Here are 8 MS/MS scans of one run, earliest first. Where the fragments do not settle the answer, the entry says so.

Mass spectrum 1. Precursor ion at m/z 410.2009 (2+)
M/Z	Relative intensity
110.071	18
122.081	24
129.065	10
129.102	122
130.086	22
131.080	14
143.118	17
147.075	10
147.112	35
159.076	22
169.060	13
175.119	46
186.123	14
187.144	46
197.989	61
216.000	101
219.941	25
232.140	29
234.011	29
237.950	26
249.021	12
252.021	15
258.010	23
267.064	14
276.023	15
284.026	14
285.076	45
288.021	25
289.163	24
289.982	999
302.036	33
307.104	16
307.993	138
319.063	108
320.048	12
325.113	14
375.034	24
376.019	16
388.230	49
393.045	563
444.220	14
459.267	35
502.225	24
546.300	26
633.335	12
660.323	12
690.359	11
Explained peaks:
y1 +R 175.119
y2 +N 289.163
y3 +V 388.230
y4 +A 459.267
y5 +S 546.300
y6 +S 633.335
y7 +G 690.359
b2-H2O 169.060
a2 159.076
Match: EGSSAVNR (confidence 90%)
Modified residues: none
Precursor error: -1.2 ppm
Share of listed intensity explained: 8%

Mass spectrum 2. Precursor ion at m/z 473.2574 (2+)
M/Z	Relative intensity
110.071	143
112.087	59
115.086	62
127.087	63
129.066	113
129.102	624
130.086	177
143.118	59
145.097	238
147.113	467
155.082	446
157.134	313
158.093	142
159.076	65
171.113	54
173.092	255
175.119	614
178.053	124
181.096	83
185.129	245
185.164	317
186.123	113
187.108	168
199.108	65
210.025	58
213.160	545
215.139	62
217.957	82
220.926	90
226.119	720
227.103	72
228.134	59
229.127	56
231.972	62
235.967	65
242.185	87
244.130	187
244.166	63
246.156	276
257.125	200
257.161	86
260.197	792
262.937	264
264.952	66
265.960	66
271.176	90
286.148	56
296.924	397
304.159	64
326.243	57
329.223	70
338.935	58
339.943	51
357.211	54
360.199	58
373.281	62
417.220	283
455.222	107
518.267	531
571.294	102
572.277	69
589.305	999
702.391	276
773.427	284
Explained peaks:
y1 +R 175.119
y4 +GAG 360.199
y5 +G 417.220
y6 +T 518.267
y7 +A 589.305
y8 +I 702.391
y9 +A 773.427
b2 +AT 173.092
b3 +A 244.130
b4 +I 357.211
y1-NH3 158.093
y3-NH3 286.148
y7-H2O 571.294
y7-NH3 572.277
b2-H2O 155.082
b3-H2O 226.119
a2 145.097
GA internal 129.066
AI-CO internal 157.134
TG internal 159.076
AI internal 185.129
immonium R-NH3 112.087
Match: ATAIATGGAGR (confidence 98%)
Modified residues: none
Precursor error: -3.9 ppm
Share of listed intensity explained: 48%

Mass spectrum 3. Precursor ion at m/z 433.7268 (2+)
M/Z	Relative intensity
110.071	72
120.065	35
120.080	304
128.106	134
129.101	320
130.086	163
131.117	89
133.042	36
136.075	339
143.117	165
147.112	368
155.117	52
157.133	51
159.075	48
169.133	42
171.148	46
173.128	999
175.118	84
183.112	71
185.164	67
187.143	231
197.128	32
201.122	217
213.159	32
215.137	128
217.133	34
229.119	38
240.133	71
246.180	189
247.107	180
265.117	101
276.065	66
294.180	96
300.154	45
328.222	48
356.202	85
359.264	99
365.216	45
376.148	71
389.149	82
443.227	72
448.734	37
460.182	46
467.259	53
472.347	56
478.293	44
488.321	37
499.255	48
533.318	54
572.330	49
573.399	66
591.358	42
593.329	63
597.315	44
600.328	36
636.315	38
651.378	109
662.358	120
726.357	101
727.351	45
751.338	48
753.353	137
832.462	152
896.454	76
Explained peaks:
y1 +K 147.112
y2 +F 294.180
y3 +A 365.216
y4 +L 478.293
y5 +D 593.329
y6 +C(cam) 753.353
b3 +LC(cam)D 389.149
y1-H2O 129.101
y1-NH3 130.086
immonium F 120.080
immonium C(cam) 133.042
Match: LC(cam)DLAFK (confidence 95%)
Modified residues: carbamidomethylation on C2
Precursor error: +2.6 ppm
Share of listed intensity explained: 24%

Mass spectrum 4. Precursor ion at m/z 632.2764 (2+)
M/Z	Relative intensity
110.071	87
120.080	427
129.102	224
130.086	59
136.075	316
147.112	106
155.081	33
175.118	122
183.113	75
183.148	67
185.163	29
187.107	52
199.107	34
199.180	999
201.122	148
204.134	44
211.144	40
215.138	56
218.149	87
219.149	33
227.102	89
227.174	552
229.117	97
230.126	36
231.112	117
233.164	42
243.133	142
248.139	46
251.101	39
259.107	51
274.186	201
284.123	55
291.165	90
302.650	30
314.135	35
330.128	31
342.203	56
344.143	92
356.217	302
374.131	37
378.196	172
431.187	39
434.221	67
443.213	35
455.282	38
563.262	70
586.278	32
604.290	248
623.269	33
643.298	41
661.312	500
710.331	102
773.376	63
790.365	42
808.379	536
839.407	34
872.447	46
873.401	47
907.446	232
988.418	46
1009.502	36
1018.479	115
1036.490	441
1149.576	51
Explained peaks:
y1 +K 147.112
y2 +A 218.149
y4 +SE 434.221
y5 +E 563.262
y6 +F 710.331
y7 +Y 873.401
y8 +D 988.418
y1-H2O 129.102
y1-NH3 130.086
y2-NH3 201.122
b2-NH3 259.107
b3-NH3 374.131
a2 248.139
p-H2O++ 623.269
immonium F 120.080
immonium Y 136.075
Match: QFDYFESEAK (confidence 95%)
Modified residues: none
Precursor error: -5.8 ppm
Share of listed intensity explained: 23%
Looks chimeric with: IIEVFGPESSGK [z=2] - y2 204.134, b2 227.174, y3 291.165, b3 356.217, y4 378.196, b4 455.282, y6 604.290, y7 661.312, y8 808.379, y9 907.446, y10 1036.490, y11 1149.576

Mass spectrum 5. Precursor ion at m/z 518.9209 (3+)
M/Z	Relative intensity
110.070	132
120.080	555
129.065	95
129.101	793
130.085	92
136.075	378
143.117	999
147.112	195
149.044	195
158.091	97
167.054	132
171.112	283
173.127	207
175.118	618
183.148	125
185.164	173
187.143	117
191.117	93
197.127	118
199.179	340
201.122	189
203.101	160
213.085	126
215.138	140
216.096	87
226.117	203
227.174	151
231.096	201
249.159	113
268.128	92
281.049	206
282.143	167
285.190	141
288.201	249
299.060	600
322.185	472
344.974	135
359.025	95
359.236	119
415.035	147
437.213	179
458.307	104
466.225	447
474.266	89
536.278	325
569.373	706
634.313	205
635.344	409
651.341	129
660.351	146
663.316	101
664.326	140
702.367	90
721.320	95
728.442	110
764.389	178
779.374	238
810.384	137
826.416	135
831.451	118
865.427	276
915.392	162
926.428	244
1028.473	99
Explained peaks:
y1 +R 175.118
y2 +F 322.185
y3 +D 437.213
y7 926.428
b2 +IS 201.122
y1-NH3 158.091
a2 173.127
immonium F 120.080
Match: ISQGDKFDLNDFR (confidence 90%)
Modified residues: none
Precursor error: -4.2 ppm
Share of listed intensity explained: 18%

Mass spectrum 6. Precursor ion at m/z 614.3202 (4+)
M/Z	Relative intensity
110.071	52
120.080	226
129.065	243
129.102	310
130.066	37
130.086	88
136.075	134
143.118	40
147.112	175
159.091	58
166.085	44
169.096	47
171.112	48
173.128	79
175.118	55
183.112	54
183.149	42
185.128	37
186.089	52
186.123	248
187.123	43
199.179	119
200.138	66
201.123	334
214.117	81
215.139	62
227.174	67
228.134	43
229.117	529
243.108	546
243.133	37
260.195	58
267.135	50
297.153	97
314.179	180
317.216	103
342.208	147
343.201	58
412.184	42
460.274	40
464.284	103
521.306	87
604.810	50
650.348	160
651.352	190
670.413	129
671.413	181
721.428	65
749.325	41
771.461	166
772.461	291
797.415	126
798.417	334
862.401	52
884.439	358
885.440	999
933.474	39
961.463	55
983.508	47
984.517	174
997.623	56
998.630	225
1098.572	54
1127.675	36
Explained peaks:
y1 +K 147.112
y2 +L 260.195
y4 +FN 521.306
b2 +AK 200.138
y1-H2O 129.102
y1-NH3 130.086
b2-NH3 183.112
immonium F 120.080
immonium Y 136.075
Match: AKVDNYKELGLNSETATVFNLK (confidence 60%)

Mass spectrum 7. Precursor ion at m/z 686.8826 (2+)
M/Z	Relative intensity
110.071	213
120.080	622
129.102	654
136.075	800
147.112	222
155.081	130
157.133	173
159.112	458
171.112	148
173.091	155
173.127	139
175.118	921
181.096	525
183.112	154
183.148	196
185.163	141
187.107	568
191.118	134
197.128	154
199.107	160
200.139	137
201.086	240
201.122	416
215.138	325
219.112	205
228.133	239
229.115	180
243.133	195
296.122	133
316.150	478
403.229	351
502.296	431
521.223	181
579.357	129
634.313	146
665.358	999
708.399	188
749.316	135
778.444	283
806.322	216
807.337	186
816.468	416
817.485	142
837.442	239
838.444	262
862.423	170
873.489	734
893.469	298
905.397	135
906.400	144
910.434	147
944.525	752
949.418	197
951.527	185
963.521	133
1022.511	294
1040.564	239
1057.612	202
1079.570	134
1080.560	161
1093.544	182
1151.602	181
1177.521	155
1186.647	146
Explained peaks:
y1 +R 175.118
y7 816.468
y8 +G 873.489
y9 +A 944.525
y10 +I 1057.612
y11 +E 1186.647
b2 +SV 187.107
b3 +E 316.150
a2 159.112
immonium F 120.080
Match: SVEIAGPGFINLR (confidence 95%)
Modified residues: none
Precursor error: -0.3 ppm
Share of listed intensity explained: 29%
Looks chimeric with: KGADM(ox)ESAVAELEELYKR [z=3] - y4 579.357, y5 708.399, y6 837.442, b9 905.397, y8 1079.570

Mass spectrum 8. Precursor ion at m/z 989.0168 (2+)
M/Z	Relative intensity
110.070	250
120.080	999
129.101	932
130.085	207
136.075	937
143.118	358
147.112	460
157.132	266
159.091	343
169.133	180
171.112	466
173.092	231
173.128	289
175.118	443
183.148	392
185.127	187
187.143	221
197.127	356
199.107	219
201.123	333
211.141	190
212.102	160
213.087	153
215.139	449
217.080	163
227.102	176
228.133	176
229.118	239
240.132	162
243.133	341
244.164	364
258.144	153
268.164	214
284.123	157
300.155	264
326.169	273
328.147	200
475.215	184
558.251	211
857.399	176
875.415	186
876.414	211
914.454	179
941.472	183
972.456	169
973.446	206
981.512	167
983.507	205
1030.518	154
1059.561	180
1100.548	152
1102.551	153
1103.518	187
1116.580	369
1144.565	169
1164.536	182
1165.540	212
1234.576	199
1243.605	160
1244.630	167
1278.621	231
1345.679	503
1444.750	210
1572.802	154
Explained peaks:
y1 +R 175.118
y9 1059.561
y10 +G 1116.580
y11 +Q 1244.630
y12 +T 1345.679
y13 +V 1444.750
y15 +GA 1572.802
b2 +GL 171.112
b3 +S 258.144
b3-H2O 240.132
b13-H2O 1243.605
a2 143.118
GAV internal 228.133
immonium F 120.080
Match: GLSFGAVTQGETLIAEEVR (confidence 95%)
Modified residues: none
Precursor error: -1.2 ppm
Share of listed intensity explained: 26%

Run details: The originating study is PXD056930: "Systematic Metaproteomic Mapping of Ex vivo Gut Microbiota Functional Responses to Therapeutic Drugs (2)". The study tests how 312 therapeutic compounds affect the metaproteomes of six ex vivo cultured human gut microbiota, looking at functional redundancy and antimicrobial resistance proteins. This deposit holds two label-free runs from the drug-screen plates. The sample: organism: human gut metagenome; material: feces (ex vivo cultured gut microbiota). Proteins were digested with trypsin. The fragmentation method was HCD, and the measurements were made on Orbitrap Exploris 480.